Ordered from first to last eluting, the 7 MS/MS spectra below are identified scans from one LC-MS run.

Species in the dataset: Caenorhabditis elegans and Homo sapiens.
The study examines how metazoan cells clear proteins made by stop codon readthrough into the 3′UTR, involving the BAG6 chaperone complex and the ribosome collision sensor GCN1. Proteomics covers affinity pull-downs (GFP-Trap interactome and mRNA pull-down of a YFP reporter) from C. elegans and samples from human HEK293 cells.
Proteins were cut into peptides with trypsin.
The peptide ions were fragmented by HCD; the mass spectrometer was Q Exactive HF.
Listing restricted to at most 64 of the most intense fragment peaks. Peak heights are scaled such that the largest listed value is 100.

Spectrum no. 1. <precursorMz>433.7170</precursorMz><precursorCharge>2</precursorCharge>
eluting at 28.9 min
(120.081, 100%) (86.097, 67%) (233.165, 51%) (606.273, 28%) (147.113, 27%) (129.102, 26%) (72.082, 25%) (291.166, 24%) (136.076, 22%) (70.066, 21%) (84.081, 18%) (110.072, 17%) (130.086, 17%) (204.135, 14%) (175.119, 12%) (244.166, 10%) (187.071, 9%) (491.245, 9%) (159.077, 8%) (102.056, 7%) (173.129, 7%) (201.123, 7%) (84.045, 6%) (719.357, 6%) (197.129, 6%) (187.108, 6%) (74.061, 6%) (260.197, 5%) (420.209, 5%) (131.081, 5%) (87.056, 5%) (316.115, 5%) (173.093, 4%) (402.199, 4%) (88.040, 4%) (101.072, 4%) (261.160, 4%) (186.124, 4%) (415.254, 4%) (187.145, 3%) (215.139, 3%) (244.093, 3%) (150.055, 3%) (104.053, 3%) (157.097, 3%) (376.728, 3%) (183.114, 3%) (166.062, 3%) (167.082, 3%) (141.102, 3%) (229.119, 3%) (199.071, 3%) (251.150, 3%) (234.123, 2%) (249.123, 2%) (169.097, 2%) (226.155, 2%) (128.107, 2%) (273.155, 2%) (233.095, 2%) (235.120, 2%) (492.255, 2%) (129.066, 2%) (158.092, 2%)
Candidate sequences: {"FIDAESGK": 0.99}
Ions assigned: 84.045 = immonium E-18, 84.081 = immonium K-17, 86.097 = immonium L/I, 88.040 = immonium D, 102.056 = immonium E, 120.081 = immonium F, 129.102 = y1-18, 130.086 = y1-17, 147.113 = y1, 159.077 = int(DA-28), 186.124 = y2-18, 187.071 = int(DA), 187.108 = y2-17, 201.123 = int(ID-28), 204.135 = y2, 229.119 = int(ID), 233.165 = a2, 261.160 = b2, 273.155 = y3-18, 291.166 = y3, 316.115 = int(DAE), 402.199 = y4-18, 420.209 = y4, 491.245 = y5, 606.273 = y6, 719.357 = y7

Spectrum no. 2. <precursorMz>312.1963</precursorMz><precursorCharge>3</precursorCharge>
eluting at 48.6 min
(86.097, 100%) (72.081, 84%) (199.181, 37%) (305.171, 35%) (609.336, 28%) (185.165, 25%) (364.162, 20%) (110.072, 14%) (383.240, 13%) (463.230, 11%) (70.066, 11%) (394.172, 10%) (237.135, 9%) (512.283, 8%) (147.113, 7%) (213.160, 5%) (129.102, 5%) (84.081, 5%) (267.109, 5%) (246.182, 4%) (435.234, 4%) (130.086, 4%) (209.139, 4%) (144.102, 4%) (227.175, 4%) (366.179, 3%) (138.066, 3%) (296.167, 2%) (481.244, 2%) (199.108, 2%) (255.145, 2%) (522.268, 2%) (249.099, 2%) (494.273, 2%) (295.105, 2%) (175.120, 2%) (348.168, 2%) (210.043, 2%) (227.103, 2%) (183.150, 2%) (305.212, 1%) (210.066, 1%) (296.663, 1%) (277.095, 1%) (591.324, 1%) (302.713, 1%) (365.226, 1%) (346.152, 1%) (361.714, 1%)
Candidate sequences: {"VLLPEHVK": 0.99}
Ions assigned: 70.066 = immonium P, 72.081 = immonium V, 84.081 = immonium K-17, 86.097 = immonium L/I, 110.072 = immonium H, 129.102 = y1-18, 130.086 = y1-17, 147.113 = y1, 185.165 = a2, 199.108 = int(PE-28), 199.181 = int(LL-28), 209.139 = int(HV-28), 213.160 = b2, 227.103 = int(PE), 227.175 = int(LL), 237.135 = int(HV), 246.182 = y2, 249.099 = int(EH-18), 267.109 = int(EH), 296.167 = y5-18(2+), 305.171 = y5(2+), 346.152 = int(PEH-18), 348.168 = int(EHV-18), 361.714 = y6(2+), 364.162 = int(PEH), 366.179 = int(EHV), 383.240 = y3, 463.230 = int(PEHV), 494.273 = y4-18, 512.283 = y4, 591.324 = y5-18, 609.336 = y5

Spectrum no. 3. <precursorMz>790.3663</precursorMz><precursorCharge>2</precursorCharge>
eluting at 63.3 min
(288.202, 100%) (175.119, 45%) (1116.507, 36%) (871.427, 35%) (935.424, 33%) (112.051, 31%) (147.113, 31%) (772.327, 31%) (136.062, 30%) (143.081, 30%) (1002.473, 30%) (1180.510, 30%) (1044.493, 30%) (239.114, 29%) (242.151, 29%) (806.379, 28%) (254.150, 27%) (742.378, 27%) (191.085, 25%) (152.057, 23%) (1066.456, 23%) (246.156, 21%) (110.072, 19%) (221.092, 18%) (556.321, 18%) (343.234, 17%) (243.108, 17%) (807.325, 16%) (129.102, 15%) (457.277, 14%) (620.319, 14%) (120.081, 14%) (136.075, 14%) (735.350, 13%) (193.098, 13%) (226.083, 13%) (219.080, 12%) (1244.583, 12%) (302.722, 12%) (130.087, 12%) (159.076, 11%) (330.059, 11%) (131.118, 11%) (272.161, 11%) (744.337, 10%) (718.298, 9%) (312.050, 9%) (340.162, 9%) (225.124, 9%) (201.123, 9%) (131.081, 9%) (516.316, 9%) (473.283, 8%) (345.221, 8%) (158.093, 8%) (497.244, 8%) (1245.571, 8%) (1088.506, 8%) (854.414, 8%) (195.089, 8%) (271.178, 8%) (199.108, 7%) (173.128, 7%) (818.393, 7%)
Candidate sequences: {"GTLQNMEADM[Oxidation]QVAR": 0.99}
Ions assigned: 131.081 = a2, 158.093 = y1-17, 159.076 = b2, 175.119 = y1, 246.156 = y2, 254.150 = b3-18, 272.161 = b3, 345.221 = y3, 473.283 = y4, 556.321 = y5-64, 620.319 = y5, 735.350 = y6, 806.379 = y7, 871.427 = y8-64, 935.424 = y8, 1002.473 = y9-64, 1066.456 = y9, 1116.507 = y10-64, 1180.510 = y10

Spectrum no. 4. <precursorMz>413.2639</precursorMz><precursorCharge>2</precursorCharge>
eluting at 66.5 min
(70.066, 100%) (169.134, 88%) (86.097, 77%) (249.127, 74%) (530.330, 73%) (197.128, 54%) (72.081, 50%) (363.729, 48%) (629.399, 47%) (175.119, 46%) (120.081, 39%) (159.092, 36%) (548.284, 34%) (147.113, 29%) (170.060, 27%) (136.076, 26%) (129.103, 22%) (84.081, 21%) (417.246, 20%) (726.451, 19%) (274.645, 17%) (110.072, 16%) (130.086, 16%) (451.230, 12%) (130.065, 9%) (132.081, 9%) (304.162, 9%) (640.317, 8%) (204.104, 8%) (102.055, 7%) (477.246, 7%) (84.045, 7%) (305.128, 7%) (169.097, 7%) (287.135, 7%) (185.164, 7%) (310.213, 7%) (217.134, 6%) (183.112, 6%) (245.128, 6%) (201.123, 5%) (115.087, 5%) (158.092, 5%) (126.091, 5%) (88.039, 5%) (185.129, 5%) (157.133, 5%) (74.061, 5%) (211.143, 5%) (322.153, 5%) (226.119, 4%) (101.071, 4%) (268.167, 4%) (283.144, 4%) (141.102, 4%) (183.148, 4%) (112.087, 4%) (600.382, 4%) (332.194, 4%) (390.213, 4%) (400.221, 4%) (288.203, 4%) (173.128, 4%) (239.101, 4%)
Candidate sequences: {"VPVIIER": 0.99}
Ions assigned: 70.066 = immonium P, 72.081 = immonium V, 84.045 = immonium E-18, 86.097 = immonium L/I, 102.055 = immonium E, 112.087 = immonium R-17, 158.092 = y1-17, 169.134 = a2, 175.119 = y1, 197.128 = b2, 287.135 = y2-17, 304.162 = y2, 310.213 = int(PVI), 363.729 = y6(2+), 400.221 = y3-17, 417.246 = y3, 530.330 = y4, 629.399 = y5, 726.451 = y6

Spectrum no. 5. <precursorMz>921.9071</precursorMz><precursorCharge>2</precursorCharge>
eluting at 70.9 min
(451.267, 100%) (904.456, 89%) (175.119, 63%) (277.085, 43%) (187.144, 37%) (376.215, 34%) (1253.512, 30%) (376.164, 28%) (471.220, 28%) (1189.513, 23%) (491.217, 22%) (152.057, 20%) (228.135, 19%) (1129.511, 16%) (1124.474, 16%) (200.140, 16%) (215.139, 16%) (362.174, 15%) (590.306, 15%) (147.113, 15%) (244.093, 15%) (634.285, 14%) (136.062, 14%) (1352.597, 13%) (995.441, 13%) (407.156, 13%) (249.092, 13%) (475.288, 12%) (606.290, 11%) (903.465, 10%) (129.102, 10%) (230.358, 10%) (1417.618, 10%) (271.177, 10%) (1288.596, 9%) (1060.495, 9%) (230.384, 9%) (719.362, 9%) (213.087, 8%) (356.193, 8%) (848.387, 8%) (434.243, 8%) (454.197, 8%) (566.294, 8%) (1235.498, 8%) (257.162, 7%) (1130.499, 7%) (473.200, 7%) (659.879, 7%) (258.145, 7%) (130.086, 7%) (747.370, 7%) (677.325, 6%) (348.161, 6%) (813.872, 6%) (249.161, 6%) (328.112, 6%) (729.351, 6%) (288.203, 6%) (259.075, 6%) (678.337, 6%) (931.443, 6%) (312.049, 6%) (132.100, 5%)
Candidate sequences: {"TIM[Oxidation]EVEEM[Oxidation]EEDVTQK": 0.99}
Ions assigned: 129.102 = y1-18, 130.086 = y1-17, 147.113 = y1, 187.144 = a2, 215.139 = b2, 257.162 = y2-18, 258.145 = y2-17, 362.174 = b3, 376.215 = y3, 473.200 = b4-18, 475.288 = y4, 491.217 = b4, 590.306 = y5, 719.362 = y6, 848.387 = b7, 931.443 = y8-64, 995.441 = y8, 1124.474 = y9, 1235.498 = b10-18, 1253.512 = b10, 1288.596 = y11-64, 1352.597 = y11

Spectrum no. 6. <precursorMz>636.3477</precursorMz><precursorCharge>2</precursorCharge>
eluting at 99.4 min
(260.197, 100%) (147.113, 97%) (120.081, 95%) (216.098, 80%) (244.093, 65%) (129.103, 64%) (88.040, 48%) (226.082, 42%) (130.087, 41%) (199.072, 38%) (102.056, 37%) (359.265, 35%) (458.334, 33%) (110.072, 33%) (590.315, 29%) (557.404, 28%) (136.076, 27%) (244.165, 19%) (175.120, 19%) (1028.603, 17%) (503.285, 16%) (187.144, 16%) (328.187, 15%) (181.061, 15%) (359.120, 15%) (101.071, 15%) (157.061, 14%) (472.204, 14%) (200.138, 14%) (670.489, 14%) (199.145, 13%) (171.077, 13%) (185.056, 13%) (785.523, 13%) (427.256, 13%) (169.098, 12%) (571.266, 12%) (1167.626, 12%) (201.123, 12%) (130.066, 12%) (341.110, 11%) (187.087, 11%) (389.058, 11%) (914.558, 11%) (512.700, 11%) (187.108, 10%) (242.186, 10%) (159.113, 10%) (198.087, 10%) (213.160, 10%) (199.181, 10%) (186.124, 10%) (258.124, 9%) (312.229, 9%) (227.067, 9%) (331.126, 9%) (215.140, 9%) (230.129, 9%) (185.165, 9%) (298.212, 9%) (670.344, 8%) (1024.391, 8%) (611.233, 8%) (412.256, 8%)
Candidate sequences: {"NENEDIVVVLK": 0.99}
Ions assigned: 88.040 = immonium D, 102.056 = immonium E, 129.103 = y1-18, 130.087 = y1-17, 147.113 = y1, 185.165 = int(IV-28), 199.145 = int(VV), 213.160 = int(IV), 216.098 = a2, 226.082 = b2-18, 227.067 = b2-17, 242.186 = y2-18, 244.093 = b2, 260.197 = y2, 298.212 = int(VVV), 312.229 = int(IVV), 328.187 = int(DIV), 341.110 = b3-17, 359.120 = int(NED), 359.265 = y3, 427.256 = int(DIVV), 458.334 = y4, 472.204 = int(NEDI), 557.404 = y5, 670.489 = y6, 785.523 = y7, 914.558 = y8, 1028.603 = y9

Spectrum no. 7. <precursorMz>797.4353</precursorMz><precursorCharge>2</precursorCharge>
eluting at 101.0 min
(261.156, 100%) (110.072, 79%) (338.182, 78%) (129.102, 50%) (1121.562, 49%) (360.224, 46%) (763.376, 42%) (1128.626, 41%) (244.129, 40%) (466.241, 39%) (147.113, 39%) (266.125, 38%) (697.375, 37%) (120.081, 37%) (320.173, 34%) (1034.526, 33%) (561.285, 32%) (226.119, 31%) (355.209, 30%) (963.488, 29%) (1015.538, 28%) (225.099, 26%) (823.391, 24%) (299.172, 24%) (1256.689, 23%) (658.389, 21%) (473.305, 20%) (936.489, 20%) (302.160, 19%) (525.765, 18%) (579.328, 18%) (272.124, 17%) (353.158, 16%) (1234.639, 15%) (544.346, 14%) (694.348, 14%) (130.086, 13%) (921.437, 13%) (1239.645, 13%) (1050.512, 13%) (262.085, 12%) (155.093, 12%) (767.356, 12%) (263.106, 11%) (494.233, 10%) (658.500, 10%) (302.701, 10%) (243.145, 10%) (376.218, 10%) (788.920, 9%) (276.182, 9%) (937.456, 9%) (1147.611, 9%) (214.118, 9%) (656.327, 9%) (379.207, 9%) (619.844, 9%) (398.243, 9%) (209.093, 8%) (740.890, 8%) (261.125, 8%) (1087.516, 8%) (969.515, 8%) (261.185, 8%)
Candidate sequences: {"LSHQLDEINALVNK": 0.99}
Ions assigned: 110.072 = immonium H, 129.102 = y1-18, 130.086 = y1-17, 147.113 = y1, 214.118 = int(VN), 225.099 = int(SH), 243.145 = y2-18, 244.129 = y2-17, 261.156 = y2, 266.125 = int(HQ), 299.172 = int(INA), 320.173 = b3-18, 338.182 = b3, 353.158 = int(SHQ), 360.224 = y3, 379.207 = int(HQL), 398.243 = int(NALV), 466.241 = b4, 473.305 = y4, 494.233 = int(HQLD), 525.765 = b9(2+), 544.346 = y5, 561.285 = b10(2+), 579.328 = b5, 619.844 = y11-18(2+), 658.389 = y6, 694.348 = b6, 697.375 = y12(2+), 740.890 = y13(2+), 788.920 = p-17(2+), 823.391 = b7, 936.489 = b8, 1015.538 = y9, 1050.512 = b9, 1121.562 = b10, 1128.626 = y10, 1234.639 = b11, 1239.645 = y11-17, 1256.689 = y11